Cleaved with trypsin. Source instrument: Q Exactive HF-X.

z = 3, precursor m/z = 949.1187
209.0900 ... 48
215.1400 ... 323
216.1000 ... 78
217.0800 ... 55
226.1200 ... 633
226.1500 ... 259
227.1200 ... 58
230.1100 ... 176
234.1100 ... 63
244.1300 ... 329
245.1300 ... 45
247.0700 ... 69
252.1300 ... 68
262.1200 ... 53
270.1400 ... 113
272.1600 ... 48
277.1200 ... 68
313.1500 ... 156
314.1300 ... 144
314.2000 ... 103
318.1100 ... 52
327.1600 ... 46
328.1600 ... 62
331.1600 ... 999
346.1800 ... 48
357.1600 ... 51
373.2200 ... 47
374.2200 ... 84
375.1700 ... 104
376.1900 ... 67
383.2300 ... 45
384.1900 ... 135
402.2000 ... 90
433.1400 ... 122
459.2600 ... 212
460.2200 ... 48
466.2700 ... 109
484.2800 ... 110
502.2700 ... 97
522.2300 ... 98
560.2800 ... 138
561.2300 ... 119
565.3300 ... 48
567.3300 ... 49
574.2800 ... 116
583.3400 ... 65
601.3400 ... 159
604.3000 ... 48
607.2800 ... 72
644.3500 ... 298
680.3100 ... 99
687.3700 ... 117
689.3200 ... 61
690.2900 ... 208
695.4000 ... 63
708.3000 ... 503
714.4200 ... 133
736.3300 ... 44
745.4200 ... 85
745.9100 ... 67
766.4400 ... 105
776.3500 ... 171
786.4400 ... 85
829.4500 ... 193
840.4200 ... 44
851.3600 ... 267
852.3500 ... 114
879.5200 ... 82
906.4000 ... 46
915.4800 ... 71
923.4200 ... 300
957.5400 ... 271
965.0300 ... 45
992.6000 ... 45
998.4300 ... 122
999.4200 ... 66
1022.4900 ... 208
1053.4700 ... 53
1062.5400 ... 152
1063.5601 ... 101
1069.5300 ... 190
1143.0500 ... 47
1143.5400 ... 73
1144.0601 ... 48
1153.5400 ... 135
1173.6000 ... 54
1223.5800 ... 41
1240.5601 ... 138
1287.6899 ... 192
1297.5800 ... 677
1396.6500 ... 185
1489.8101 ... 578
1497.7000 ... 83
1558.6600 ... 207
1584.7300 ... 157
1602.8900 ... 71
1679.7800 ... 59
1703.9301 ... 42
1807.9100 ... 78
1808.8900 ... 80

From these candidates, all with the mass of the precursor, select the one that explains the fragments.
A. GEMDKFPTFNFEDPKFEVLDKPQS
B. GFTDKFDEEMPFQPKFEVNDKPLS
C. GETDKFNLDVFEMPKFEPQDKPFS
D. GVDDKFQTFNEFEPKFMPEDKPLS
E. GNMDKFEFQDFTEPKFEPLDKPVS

Selected: A, GEMDKFPTFNFEDPKFEVLDKPQS.

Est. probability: 0.99
Labelled peaks:
y2-H2O+: 216.1000
y2-NH3+: 217.0800
y2+: 234.1100
y3-H2O+: 313.1500
y3-NH3+: 314.1300
b3+: 318.1100
y3+: 331.1600
internal-KFP: 373.2200
internal-MDK: 375.1700
b4+: 433.1400
y4+: 459.2600
internal-PTFN: 460.2200
b5+: 561.2300
y5+: 574.2800
y11++: 644.3500
a6+: 680.3100
y6+: 687.3700
b6-H2O+: 690.2900
b6+: 708.3000
internal-PKFEVL: 714.4200
internal-PTFNFE: 736.3300
y7+: 786.4400
b8+: 906.4000
y8+: 915.4800
b9+: 1053.4700
y9+: 1062.5400
y18++: 1069.5300
y19++: 1143.0500
y10-NH3+: 1173.6000
y11+: 1287.6899
b11-NH3+: 1297.5800
b13+: 1558.6600